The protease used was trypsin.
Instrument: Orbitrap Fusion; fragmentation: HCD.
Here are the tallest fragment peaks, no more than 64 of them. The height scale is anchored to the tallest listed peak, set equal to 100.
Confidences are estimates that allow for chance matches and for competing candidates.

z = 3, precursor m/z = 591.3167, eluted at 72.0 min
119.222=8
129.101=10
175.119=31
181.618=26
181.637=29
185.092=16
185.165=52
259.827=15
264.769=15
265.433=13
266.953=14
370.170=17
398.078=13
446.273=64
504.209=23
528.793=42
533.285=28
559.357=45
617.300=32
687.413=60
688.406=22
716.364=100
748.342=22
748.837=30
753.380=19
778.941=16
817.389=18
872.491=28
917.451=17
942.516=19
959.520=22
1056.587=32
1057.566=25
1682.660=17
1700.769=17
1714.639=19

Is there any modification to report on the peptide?
None.

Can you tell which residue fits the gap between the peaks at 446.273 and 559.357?
The two peaks differ by 113.084; this matches leucine or isoleucine (L/I), residue mass 113.084.

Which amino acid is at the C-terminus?
That is arginine (R).

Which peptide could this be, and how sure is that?
KEMDLVPSGQQLSLAR
Confidence in the match: 99%

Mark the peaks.
175.12 [y1] | 185.09 [int(PS)] | 370.17 [int(PSGQ)] | 446.27 [y4] | 504.21 [b4] | 528.79 [y10 2+] | 559.36 [y5] | 617.30 [b5] | 687.41 [y6] | 716.36 [b6] | 872.49 [y8] | 942.52 [y9-NH3] | 959.52 [y9] | 1056.59 [y10]